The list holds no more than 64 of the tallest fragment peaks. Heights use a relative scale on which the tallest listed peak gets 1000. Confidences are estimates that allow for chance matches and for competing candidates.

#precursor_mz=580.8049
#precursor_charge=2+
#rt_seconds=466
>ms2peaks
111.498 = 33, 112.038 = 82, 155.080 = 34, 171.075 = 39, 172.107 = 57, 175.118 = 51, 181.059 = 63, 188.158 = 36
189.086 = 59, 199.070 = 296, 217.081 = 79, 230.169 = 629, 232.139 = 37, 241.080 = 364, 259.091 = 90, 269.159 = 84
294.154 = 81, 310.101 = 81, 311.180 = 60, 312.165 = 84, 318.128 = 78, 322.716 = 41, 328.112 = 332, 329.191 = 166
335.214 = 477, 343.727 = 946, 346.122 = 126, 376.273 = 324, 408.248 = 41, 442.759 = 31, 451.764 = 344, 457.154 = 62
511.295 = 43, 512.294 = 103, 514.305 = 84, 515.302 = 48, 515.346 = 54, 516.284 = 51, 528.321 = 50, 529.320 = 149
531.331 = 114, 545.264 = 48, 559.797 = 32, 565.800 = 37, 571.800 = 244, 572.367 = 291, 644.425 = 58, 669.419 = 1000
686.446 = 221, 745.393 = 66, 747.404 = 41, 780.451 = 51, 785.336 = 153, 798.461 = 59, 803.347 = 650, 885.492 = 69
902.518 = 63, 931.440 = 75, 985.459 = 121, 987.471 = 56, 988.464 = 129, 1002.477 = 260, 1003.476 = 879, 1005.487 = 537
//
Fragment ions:
669.419,y4-NH3
343.727,y4^2
230.169,tag ion
335.214,y4-NH3^2
241.080,b2-H2O
451.764,y6^2
328.112,b3-H2O
376.273,y1
199.070,int. ES-H2O
572.367,y3-NH3
571.800,parent-H2O^2
686.446,y4
785.336,b7
346.122,b3
259.091,b2
217.081,int. ES
318.128,a3
885.492,y6-NH3
902.518,y6
457.154,b4-H2O
311.180,int. PGR
798.461,y5-NH3
189.086,int. ES-CO
515.346,y2-NH3
516.284,y7^2
408.248,y5^2
155.080,int. PG
442.759,y6-H2O^2
Assignment: (+42.01)-SESEPGRK(+229.16) (99%)
Modifications: acetylation on the N-terminus and a TMT 6/10/11-plex tag on K8
Molecular formula: C45[13C]4H82N13[15N]O18
Monoisotopic mass: 1159.6036 Da
Bond coverage: 5 of 7
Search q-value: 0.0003
Order taken from the database: P5-R7

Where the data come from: The digestion used trypsin. Fragmented by HCD.